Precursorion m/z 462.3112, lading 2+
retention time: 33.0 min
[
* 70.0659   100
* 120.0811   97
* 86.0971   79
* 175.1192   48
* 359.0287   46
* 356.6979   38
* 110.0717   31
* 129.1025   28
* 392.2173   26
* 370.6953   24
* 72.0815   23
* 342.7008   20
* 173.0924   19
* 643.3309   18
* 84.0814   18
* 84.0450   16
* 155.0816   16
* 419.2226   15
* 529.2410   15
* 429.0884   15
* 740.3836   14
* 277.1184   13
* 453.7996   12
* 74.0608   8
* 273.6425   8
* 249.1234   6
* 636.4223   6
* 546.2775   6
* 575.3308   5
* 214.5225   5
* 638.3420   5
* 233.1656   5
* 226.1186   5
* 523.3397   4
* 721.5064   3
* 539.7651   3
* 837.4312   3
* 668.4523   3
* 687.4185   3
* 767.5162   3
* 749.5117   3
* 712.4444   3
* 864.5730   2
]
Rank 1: RVAPVLIR
ID confidence: 0.99
Formula: C42H78N14O9
Mass error: +0.2 ppm
Intensity explained: 34%
Backbone bonds with an ion: 5 of 7
Measured neutral mass: 922.608 Da
Order not fixed by the main ion series: A3-V5
Peaks accounted for:
70.0659: P immonium
72.0815: V immonium
86.0971: L/I immonium
175.1192: y(1)
453.7996: precursor-NH3^2+
523.3397: b(5)
636.4223: b(6)
668.4523: y(6)
749.5117: b(7)
767.5162: y(7)

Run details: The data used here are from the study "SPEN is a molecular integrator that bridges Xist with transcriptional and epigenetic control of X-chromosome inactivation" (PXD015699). The sample analysed here came from Mus musculus. Experimental condition: material: nuclear extract; extract: GFP-trap immunoprecipitate. The proteins underwent trypsin digestion. The mass spectrometer used was Q Exactive HF-X, with HCD as the fragmentation method.